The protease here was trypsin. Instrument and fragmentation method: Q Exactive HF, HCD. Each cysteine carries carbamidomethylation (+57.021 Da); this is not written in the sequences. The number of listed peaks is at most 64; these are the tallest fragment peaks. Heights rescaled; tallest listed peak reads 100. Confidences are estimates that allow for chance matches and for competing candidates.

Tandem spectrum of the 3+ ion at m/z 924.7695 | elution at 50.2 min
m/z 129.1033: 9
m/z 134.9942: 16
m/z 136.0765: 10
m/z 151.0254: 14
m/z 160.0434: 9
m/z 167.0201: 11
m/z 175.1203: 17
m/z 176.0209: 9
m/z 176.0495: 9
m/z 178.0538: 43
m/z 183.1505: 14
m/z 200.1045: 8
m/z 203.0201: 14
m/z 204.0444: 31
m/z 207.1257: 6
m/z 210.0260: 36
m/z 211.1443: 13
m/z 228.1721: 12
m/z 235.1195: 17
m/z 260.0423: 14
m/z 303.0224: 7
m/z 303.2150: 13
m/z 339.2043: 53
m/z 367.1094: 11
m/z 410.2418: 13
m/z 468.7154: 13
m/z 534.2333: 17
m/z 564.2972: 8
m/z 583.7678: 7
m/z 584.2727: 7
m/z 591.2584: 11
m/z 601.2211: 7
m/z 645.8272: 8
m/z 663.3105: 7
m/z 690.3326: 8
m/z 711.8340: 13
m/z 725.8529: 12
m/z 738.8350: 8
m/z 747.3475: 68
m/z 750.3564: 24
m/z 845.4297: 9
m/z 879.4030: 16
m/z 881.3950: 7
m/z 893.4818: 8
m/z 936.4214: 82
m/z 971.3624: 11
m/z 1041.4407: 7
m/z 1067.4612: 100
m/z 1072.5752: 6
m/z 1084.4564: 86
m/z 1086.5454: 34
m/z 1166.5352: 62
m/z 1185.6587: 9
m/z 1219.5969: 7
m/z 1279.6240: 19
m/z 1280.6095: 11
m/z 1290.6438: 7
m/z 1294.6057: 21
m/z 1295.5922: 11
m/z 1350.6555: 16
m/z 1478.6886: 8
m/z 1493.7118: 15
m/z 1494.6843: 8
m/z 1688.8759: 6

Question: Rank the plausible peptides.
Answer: (+43.01)-CYPHPGSELPLQALVMGEGTCEKR - 85%

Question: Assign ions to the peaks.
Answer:
1067.4612,y9
1084.4564,b9
936.4214,y8
747.3475,b13++
1166.5352,y10
339.2043,internal-PLQ
1086.5454,y20++
204.0444,b1
750.3564,y6
1294.6057,b11
1279.6240,y11
175.1203,y1
534.2333,y9++
235.1195,internal-PH
879.4030,y7
1350.6555,y12
1493.7118,b13
183.1505,internal-LP-CO
711.8340,b12++
303.2150,y2
468.7154,y8++
410.2418,internal-PLQA
211.1443,internal-LP
591.2584,b10++
971.3624,b8
367.1094,b2
136.0765,Y immonium
176.0495,a1
200.1045,internal-QA
738.8350,b13-NH3++
584.2727,y10++ isotope
601.2211,b4
583.7678,y10++
1688.8759,y15
207.1257,internal-PH-CO

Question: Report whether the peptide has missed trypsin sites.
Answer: 1 missed, following K23.

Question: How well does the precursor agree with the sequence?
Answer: Using the theoretical m/z of 924.7683, one obtains an error of +1.3 ppm.

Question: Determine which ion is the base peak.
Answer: mz=1067.4612; ion=y9; description=the last 9 residues (MGEGTCEKR), charge 1+

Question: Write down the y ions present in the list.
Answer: y1, y2, y6, y7, y8, y9, y10, y11, y12, y15 and y20.